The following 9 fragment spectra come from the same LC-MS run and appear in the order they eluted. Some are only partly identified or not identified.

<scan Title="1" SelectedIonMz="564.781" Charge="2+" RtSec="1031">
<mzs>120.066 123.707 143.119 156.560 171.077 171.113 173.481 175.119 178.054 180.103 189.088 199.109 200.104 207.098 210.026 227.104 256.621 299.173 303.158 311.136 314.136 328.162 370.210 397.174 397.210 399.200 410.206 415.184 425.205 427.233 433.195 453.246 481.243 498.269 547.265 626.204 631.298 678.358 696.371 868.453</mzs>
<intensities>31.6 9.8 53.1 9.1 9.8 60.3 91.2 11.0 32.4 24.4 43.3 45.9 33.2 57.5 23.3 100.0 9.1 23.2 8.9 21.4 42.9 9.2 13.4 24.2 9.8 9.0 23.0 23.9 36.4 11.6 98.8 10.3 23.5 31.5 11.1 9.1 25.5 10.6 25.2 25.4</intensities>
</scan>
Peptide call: AVAQGAPTPEST
Posterior probability: 99%
Peak labels: 120.066 -> y1+, 143.119 -> a2+, 171.113 -> b2+, 189.088 -> y2-H2O+, 199.109 -> internal-PT, 200.104 -> internal-AQ, 207.098 -> y2+, 227.104 -> internal-PE, 299.173 -> internal-VAQ, 314.136 -> internal-PES, 328.162 -> internal-AQGA, 370.210 -> b4+, 410.206 -> b5-NH3+, 415.184 -> y4-H2O+, 425.205 -> internal-PTPE, 427.233 -> b5+, 433.195 -> y4+, 481.243 -> b6-NH3+, 498.269 -> b6+, 631.298 -> y6+, 678.358 -> b8-H2O+, 696.371 -> b8+

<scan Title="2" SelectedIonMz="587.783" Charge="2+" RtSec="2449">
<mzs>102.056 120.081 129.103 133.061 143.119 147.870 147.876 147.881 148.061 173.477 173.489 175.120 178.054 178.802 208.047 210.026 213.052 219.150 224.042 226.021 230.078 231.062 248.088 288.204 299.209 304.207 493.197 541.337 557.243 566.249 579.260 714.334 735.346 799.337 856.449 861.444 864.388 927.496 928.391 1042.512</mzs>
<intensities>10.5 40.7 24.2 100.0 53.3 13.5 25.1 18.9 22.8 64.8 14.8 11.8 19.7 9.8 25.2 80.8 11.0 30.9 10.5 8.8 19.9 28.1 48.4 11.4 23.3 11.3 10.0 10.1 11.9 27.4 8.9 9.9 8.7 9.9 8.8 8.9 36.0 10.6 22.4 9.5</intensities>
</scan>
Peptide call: (cam)-LKLEEDAADN
Posterior probability: 55%
Other possibilities: LK(cam)LEEDAADN 15%
These differ only in where the modification sits.
Peak labels, taking the likeliest candidate: 102.056 -> immonium E, 133.061 -> y1+, 143.119 -> a1+, 230.078 -> y2-H2O+, 231.062 -> y2-NH3+, 248.088 -> y2+, 299.209 -> b2+, 541.337 -> b4+, 856.449 -> b7+, 1042.512 -> b9+

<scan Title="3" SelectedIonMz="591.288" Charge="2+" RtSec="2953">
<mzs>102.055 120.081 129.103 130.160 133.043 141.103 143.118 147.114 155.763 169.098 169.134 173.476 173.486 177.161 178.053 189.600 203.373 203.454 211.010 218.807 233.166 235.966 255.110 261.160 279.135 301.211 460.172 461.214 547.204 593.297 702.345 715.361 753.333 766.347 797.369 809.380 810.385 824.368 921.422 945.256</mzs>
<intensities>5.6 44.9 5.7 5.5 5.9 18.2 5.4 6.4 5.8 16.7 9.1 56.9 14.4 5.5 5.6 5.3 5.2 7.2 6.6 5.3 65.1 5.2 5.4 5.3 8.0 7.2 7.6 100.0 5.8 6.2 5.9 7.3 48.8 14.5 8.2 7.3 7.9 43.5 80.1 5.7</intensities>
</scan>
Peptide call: FLPAC(cam)MSVEK
Posterior probability: 99%
Peak labels: 102.055 -> immonium E, 120.081 -> immonium F, 129.103 -> y1-H2O+, 133.043 -> immonium C(cam), 141.103 -> internal-PA-CO, 147.114 -> y1+, 169.098 -> internal-PA, 233.166 -> a2+, 261.160 -> b2+, 460.172 -> internal-PAC(cam)M, 461.214 -> y8++, 547.204 -> internal-PAC(cam)MS, 593.297 -> y5+, 753.333 -> y6+, 824.368 -> y7+, 921.422 -> y8+

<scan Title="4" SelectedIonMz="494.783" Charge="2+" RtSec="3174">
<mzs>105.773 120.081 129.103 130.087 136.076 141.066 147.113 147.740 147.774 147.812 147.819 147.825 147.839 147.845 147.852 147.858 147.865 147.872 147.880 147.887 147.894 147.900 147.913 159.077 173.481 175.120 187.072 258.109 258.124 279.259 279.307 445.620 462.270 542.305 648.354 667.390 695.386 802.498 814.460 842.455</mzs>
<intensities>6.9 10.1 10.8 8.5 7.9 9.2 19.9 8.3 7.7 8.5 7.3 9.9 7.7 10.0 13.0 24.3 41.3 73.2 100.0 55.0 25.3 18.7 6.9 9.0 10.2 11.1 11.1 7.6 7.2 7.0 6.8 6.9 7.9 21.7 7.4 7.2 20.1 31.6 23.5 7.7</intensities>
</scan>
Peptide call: GEALRPAFK
Posterior probability: 99%
Peak labels: 120.081 -> immonium F, 129.103 -> y1-H2O+, 130.087 -> y1-NH3+, 147.113 -> y1+, 159.077 -> a2+, 187.072 -> b2+, 258.109 -> b3+, 462.270 -> y4+, 667.390 -> a7+, 695.386 -> b7+, 802.498 -> y7+, 814.460 -> a8+, 842.455 -> b8+

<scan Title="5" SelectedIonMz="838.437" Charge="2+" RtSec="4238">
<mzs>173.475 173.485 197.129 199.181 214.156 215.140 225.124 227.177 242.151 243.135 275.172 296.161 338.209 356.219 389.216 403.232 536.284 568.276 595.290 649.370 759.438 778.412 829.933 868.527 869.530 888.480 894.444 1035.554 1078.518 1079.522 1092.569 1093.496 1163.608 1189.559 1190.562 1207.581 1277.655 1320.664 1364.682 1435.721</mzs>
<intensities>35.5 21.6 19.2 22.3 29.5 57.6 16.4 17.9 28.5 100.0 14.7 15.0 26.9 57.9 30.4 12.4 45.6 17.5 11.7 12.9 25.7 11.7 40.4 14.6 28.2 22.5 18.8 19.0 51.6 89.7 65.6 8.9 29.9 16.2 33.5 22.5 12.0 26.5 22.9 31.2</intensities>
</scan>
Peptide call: EILLQ(deam)GQDEIFNQK
Posterior probability: 50%
Other possibilities: EILLQGQDEIFNQK selected as M+1 35%
The extra dalton could be deamidation or an isotope peak.
Peak labels, taking the likeliest candidate: 199.181 -> internal-IL-CO, 215.140 -> a2+, 225.124 -> b2-H2O+, 227.177 -> internal-IL, 243.135 -> b2+, 275.172 -> y2+, 338.209 -> b3-H2O+, 356.219 -> b3+, 389.216 -> y3+, 536.284 -> y4+, 649.370 -> y5+, 778.412 -> y6+, 1078.518 -> y9+, 1189.559 -> y10-H2O+

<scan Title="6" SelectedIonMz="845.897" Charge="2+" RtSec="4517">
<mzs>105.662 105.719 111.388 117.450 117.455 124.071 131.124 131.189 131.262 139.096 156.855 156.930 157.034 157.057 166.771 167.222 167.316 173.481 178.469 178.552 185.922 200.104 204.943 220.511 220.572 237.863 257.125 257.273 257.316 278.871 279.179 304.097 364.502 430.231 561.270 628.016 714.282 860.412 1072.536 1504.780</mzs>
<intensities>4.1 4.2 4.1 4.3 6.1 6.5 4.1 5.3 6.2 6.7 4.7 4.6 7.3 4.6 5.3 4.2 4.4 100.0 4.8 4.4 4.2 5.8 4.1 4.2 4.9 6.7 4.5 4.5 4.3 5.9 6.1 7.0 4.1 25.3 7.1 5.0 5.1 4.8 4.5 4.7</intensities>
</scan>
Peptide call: QAGMDEVVAEVMPDAK selected as M+1
Posterior probability: 85%
Peak labels: 200.104 -> b2+, 257.125 -> b3+, 430.231 -> y4+, 561.270 -> y5+, 714.282 -> b7-NH3+

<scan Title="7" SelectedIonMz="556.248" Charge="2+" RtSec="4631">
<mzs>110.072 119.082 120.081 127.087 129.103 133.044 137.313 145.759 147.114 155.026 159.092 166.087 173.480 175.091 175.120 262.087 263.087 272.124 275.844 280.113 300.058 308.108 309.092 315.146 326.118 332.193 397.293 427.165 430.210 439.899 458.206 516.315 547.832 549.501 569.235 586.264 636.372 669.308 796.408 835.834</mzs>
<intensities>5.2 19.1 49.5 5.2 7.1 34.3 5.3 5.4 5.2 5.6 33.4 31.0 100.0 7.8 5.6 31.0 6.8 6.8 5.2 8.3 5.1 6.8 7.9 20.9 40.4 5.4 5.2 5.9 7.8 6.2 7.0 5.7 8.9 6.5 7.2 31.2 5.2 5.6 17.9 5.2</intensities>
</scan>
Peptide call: VGDWQVTC(cam)F
Posterior probability: 99%
Peak labels: 120.081 -> immonium F, 129.103 -> a2+, 133.044 -> immonium C(cam), 159.092 -> immonium W, 166.087 -> y1+, 272.124 -> b3+, 308.108 -> y2-H2O+, 326.118 -> y2+, 427.165 -> y3+, 430.210 -> a4+, 458.206 -> b4+, 569.235 -> b5-NH3+, 586.264 -> b5+

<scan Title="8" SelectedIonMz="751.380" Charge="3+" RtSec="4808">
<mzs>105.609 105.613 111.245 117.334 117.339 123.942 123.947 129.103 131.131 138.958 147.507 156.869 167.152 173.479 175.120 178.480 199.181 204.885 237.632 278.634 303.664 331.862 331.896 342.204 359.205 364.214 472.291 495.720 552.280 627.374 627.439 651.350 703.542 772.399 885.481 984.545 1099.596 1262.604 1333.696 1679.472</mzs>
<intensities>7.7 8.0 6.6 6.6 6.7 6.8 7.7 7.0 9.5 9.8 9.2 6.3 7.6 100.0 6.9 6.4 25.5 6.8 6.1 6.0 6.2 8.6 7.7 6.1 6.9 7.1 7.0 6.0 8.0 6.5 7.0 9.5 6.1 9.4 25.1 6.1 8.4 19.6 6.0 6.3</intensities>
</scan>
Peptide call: ILDETAAKFPDNDAVVYVDR selected as M+1
Posterior probability: 90%
Peak labels: 175.120 -> y1+, 199.181 -> a2+, 342.204 -> b3+, 552.280 -> y4+, 651.350 -> y5+, 1262.604 -> y11+

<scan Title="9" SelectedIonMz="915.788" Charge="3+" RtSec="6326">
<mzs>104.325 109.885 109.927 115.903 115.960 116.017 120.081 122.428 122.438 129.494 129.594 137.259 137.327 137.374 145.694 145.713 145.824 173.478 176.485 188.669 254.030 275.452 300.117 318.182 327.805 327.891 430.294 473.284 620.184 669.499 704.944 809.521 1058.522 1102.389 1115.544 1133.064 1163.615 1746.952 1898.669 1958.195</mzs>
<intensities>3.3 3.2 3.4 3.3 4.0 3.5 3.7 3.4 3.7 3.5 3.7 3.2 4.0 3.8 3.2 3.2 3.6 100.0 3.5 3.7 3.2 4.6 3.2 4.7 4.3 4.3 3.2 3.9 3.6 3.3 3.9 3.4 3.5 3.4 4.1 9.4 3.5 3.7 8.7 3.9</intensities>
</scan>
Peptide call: GLFYPPDPGSQAVSTLGGNVAEN(deam)AGGLR
Posterior probability: 30%
Other possibilities: GLFYPPDPGSQAVSTLGGN(deam)VAENAGGLR 25%
These differ only in where the modification sits.
Peak labels, taking the likeliest candidate: 120.081 -> immonium F, 318.182 -> b3+, 473.284 -> y5+, 1058.522 -> y11+, 1115.544 -> y12+, 1133.064 -> y24++

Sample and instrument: The sample derives from Nitratidesulfovibrio vulgaris str. Hildenborough. Sample conditions: strain: Hildenborough DSM 644; material: whole cell pellet; treatment: no sulfamethoxazole; dose: 0 µM; medium: hydrogen, acetate, sulfate; time: day 31, late stationary phase; extract: tryptic digest of crude extract. Peptides were produced with trypsin as the protease. Tandem mass spectra were obtained on Orbitrap Fusion by means of HCD fragmentation.